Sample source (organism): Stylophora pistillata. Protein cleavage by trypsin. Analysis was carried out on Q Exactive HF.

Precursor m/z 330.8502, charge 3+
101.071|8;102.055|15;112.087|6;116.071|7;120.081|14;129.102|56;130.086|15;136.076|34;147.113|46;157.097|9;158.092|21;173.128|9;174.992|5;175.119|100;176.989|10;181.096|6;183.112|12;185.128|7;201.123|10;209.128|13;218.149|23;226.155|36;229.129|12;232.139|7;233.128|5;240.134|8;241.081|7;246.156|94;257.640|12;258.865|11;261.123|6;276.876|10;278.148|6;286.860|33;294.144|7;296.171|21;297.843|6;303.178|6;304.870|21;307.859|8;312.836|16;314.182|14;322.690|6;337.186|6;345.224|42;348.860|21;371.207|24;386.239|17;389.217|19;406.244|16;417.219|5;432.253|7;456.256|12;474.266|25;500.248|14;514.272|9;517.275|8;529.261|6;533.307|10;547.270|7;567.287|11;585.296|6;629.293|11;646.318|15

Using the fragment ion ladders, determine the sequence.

With a charge of 3+, the precursor at m/z 330.8502 amounts to 989.529 Da as a neutral molecule.

y ladder, read from the C-terminal end, beginning with water plus a proton (19.018):
y1 175.119: +156.101 = R
y2 246.156: +71.037 = A
y3 345.224: +99.068 = V
y4 474.266: +129.042 = E
Step from the last y ion to MH+: 516.27 = a gap that this step does not resolve

b-ion series, N-terminus onward, starting at 1.007 (a proton):
b2 226.155: +225.148 = a gap (could be K + P, in either order)
b3 389.217: +163.062 = Y
b4 517.275: +128.058 = Q
b5 646.318: +129.043 = E
The last b ion falls 326.21 short of MH+ minus water, which corresponds to a gap that this step does not resolve

Reading, N- to C-terminus: <gap 225.148>YQEVAR (unresolved stretches are given as masses).

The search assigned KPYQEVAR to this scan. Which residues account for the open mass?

KP accounts for the 225.148 gap (calc. 225.148).
The peptide's calculated mass is 989.529 Da.

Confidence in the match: confident, 99%
What each peak is:
- 101.071: imm Q
- 102.055: imm E
- 112.087: imm R-NH3
- 136.076: imm Y
- 158.092: y(1)-NH3
- 175.119: y(1)
- 209.128: b(2)-NH3
- 226.155: b(2)
- 229.129: y(2)-NH3
- 233.128: PY-CO internal
- 246.156: y(2)
- 261.123: PY internal
- 345.224: y(3)
- 371.207: b(3)-H2O
- 389.217: b(3)
- 456.256: y(4)-H2O
- 474.266: y(4)
- 500.248: b(4)-NH3
- 517.275: b(4)
- 585.296: y(5)-NH3
- 629.293: b(5)-NH3
- 646.318: b(5)